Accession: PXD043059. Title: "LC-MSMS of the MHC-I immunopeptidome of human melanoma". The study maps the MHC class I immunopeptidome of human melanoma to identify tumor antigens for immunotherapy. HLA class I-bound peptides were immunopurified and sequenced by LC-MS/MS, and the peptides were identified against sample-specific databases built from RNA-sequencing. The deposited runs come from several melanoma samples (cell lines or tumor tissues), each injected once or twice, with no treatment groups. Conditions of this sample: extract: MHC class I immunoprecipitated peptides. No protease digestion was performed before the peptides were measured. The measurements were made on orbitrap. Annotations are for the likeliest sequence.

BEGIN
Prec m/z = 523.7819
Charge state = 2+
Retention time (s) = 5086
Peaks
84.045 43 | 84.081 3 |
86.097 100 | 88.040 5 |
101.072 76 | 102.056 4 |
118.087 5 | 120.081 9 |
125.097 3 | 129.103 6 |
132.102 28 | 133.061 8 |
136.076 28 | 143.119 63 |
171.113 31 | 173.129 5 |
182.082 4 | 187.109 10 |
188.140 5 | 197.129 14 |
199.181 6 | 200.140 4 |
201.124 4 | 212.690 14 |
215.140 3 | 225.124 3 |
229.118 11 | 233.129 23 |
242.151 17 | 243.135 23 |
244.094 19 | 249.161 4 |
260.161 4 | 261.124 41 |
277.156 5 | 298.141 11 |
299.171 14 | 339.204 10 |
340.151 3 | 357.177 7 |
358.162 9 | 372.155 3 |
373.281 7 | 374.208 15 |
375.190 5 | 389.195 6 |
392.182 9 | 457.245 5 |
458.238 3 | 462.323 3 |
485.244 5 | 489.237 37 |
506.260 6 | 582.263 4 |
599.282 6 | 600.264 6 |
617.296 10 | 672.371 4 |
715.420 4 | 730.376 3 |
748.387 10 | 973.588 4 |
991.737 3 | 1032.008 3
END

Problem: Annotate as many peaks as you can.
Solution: 86.097 [immonium L/I]; 101.072 [immonium Q]; 143.119 [a2+]; 84.045 [immonium Q-NH3]; 489.237 [internal-PYLD]; 171.113 [b2+]; 136.076 [immonium Y]; 132.102 [y1+]; 243.135 [y2-NH3+]; 242.151 [y2-H2O+]; 374.208 [internal-PYL]; 299.171 [b3+]; 748.387 [y6+]; 617.296 [internal-PYLDQ]; 339.204 [internal-LQP]; 358.162 [y3-NH3+]; 392.182 [internal-YLD]; 357.177 [y3-H2O+]; 88.040 [immonium D]; 375.190 [y3+]; 260.161 [y2+]; 672.371 [b6+]; 730.376 [y6-H2O+]

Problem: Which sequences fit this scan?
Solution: GLQPYLDQI
Certainty: 99%

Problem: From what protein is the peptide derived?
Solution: Biogenesis of lysosome-related organelles complex 1 subunit 2 (BLOC1S2, Q6QNY1), residues 100 to 108.

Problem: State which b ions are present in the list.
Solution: b2, b3 and b6.